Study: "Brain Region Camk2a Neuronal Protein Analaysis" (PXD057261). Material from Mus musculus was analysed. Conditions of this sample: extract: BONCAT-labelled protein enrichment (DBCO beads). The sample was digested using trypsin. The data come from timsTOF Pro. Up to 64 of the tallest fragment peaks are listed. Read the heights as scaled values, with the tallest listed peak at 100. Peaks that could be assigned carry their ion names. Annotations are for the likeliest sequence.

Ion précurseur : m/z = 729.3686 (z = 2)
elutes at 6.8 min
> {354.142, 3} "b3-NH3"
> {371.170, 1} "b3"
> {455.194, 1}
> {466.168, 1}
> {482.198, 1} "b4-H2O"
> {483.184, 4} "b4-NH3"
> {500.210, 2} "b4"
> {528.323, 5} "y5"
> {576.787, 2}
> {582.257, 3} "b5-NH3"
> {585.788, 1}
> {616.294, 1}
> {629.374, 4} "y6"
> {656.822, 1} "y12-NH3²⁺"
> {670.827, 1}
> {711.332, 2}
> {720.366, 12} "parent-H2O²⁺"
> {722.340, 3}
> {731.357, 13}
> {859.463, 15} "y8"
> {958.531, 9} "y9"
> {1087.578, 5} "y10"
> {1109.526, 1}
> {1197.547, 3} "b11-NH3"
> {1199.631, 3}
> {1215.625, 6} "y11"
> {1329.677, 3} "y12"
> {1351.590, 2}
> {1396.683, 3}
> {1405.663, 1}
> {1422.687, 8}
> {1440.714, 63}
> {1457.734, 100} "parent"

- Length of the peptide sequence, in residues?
  The peptide has 13 residues.

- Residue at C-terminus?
  Lysine, K.

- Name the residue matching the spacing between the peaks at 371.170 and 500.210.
  Between the peaks lies a gap of 129.040, matching glutamate (E), for which the residue mass is 129.043.

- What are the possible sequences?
    QNQEVETTGARPK	0.99